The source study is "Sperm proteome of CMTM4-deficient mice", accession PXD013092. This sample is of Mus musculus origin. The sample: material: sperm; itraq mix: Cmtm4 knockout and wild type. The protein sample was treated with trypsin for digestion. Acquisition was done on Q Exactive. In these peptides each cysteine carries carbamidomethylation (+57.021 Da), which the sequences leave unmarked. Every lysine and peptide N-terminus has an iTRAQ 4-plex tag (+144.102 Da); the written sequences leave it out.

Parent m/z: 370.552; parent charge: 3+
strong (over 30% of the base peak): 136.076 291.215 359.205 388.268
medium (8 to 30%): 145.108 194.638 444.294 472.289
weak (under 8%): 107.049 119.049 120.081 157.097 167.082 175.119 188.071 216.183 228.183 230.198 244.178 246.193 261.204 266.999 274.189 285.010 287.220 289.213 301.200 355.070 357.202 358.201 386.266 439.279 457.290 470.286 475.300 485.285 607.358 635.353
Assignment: VDLYSPK, very high, 99%
PTMs: only the fixed ones; Theoretical neutral mass: 1108.6372 Da; Matched intensity: 87%; Measured neutral mass: 1108.634 Da
Peak identities: 136.076 -> immonium Y; 145.108 -> cleaved tag; 194.638 -> y2^2; 216.183 -> a1; 244.178 -> b1; 274.189 -> y1-NH3; 291.215 -> y1; 359.205 -> b2; 388.268 -> y2; 444.294 -> a3; 457.290 -> y3-H2O; 472.289 -> b3; 475.300 -> y3; 607.358 -> a4; 635.353 -> b4